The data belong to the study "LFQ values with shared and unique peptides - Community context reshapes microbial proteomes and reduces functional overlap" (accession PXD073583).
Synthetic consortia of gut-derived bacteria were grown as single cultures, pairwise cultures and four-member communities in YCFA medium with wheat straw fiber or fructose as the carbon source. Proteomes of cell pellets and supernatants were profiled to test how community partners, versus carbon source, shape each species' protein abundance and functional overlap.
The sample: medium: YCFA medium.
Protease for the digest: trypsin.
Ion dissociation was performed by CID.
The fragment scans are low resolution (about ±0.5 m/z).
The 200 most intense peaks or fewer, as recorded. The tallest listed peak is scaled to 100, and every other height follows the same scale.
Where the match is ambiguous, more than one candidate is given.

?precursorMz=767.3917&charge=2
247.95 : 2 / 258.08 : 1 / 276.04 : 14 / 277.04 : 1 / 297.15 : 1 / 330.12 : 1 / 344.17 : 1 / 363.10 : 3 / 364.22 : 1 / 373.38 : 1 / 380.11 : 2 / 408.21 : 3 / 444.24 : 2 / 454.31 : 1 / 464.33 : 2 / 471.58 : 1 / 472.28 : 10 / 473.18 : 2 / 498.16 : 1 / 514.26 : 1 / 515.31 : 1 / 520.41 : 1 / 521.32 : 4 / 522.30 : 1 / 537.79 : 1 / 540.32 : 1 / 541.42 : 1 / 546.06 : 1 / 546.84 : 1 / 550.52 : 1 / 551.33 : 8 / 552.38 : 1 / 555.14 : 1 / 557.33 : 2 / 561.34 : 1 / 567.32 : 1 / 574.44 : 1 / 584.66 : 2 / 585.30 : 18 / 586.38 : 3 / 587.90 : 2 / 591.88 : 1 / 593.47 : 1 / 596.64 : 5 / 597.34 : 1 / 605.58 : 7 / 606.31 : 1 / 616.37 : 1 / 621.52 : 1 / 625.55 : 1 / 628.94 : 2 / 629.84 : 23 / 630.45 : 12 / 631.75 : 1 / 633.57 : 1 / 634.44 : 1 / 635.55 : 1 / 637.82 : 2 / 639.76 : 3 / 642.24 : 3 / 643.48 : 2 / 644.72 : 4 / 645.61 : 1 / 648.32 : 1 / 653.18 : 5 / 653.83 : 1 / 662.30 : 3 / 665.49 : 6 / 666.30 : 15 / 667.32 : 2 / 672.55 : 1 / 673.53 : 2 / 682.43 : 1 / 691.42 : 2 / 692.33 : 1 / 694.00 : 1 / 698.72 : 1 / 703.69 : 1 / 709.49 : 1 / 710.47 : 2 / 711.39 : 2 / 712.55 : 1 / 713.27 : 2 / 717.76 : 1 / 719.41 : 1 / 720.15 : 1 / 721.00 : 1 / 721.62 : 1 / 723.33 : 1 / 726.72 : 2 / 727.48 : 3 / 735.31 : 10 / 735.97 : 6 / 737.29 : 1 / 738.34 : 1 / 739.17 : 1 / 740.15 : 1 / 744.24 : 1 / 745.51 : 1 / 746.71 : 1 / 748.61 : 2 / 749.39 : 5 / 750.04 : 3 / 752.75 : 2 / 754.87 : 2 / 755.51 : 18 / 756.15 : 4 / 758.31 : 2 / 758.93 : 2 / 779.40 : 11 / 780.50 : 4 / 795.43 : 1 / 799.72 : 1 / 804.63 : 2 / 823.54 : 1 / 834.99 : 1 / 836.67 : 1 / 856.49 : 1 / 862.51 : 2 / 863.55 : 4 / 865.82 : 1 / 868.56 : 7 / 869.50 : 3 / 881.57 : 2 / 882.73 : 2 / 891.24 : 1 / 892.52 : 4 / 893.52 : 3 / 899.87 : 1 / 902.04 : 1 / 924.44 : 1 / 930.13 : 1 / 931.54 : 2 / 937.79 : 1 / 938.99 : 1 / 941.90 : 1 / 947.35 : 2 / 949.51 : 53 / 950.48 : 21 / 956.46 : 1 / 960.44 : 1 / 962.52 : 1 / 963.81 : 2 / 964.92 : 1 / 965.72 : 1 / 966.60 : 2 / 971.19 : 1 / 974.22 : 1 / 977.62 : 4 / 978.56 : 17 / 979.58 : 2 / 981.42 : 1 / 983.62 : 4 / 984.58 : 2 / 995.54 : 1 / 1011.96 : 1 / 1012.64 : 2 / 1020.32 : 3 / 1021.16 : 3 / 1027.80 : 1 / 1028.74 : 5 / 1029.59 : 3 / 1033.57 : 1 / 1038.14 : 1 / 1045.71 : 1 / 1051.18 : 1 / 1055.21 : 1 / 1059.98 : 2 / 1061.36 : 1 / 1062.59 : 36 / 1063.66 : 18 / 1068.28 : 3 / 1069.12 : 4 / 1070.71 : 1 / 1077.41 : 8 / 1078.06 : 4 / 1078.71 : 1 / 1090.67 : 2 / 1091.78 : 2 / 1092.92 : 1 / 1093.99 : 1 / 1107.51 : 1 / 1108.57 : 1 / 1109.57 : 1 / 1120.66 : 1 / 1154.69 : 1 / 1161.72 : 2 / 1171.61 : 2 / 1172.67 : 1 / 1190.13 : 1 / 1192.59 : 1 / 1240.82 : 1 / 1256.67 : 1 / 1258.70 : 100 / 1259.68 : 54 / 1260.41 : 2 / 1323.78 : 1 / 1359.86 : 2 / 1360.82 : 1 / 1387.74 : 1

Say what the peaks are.
b3 = 276.04, y3 = 363.10, y3 isotope = 364.22, a5 = 444.24, b5 = 472.28, b5 isotope = 473.18, y5 = 551.33, y5 isotope = 552.38, a6 = 557.33, b6 = 585.30, b6 isotope = 586.38, y12^2+ = 629.84, b7 = 642.24, y13^2+ = 665.49, y6 = 666.30, y6 isotope = 667.32, a8 = 727.48, b8 = 755.51, y7 = 779.40, y7 isotope = 780.50, b9 = 868.56, b9 isotope = 869.50, y8 = 892.52, y9 = 949.51, y9 isotope = 950.48, b10 = 983.62, b10 isotope = 984.58, y10 = 1062.59, y10 isotope = 1063.66, y12 = 1258.70, y12 isotope = 1259.68

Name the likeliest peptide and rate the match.
M[Oxidation]GAPVIGLIDSTGMR, probability 99%

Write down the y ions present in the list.
y3, y5, y6, y7, y8, y9, y10, y12 and y13.

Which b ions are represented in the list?
b3, b5, b6, b7, b8, b9 and b10.